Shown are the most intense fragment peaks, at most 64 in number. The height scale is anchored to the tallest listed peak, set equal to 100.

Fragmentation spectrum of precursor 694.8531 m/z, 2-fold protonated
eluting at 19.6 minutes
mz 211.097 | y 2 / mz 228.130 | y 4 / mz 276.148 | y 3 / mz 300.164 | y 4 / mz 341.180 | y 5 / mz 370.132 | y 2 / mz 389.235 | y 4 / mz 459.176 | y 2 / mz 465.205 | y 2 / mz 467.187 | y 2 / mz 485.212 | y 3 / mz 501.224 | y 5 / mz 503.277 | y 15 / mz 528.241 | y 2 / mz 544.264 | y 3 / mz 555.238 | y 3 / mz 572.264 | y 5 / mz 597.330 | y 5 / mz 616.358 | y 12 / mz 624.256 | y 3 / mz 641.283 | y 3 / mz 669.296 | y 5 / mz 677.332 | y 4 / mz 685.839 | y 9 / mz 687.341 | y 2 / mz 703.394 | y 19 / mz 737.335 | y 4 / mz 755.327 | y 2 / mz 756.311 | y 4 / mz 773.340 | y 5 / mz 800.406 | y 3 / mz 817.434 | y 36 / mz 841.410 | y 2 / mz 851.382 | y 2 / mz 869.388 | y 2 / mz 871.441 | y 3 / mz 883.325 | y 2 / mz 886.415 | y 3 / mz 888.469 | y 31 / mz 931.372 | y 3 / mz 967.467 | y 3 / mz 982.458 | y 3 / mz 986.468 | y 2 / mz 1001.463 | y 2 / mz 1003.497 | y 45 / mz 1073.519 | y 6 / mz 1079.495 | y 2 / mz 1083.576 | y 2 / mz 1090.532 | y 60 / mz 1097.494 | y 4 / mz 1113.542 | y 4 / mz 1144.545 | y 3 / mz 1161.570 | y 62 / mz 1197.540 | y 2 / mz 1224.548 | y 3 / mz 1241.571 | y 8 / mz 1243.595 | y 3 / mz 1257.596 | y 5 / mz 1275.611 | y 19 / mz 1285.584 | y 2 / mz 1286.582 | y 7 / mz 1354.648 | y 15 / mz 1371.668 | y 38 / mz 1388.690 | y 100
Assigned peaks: 228.130 -> b2, 276.148 -> y2, 389.235 -> y3, 501.224 -> b5, 503.277 -> y4, 544.264 -> a6, 555.238 -> b6-NH3, 572.264 -> b6, 616.358 -> y5, 685.839 -> p-H2O^2, 703.394 -> y6, 755.327 -> b8-H2O, 756.311 -> b8-NH3, 773.340 -> b8, 800.406 -> y7-NH3, 817.434 -> y7, 869.388 -> b9-NH3, 871.441 -> y8-NH3, 886.415 -> b9, 888.469 -> y8, 982.458 -> b10-H2O, 986.468 -> y9-NH3, 1003.497 -> y9, 1073.519 -> y10-NH3, 1090.532 -> y10, 1113.542 -> b11, 1144.545 -> y11-NH3, 1161.570 -> y11, 1257.596 -> y12-H2O, 1275.611 -> y12, 1388.690 -> p
Interpretation: LNASDANSLNIEK
Reliability: near certain
Competing matches: none
Mods: none | Calculated mass: 1387.6943 Da | Intensity explained: 76% | Neutral mass: 1387.692 Da

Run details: The specimen is from Periconia digitata. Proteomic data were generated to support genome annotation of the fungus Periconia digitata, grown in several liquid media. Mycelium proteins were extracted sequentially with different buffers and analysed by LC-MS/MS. Sample details: strain: Y3 (CNCM I-4278); material: mycelium. Proteolysis was carried out with trypsin. Instrument = timsTOF Pro.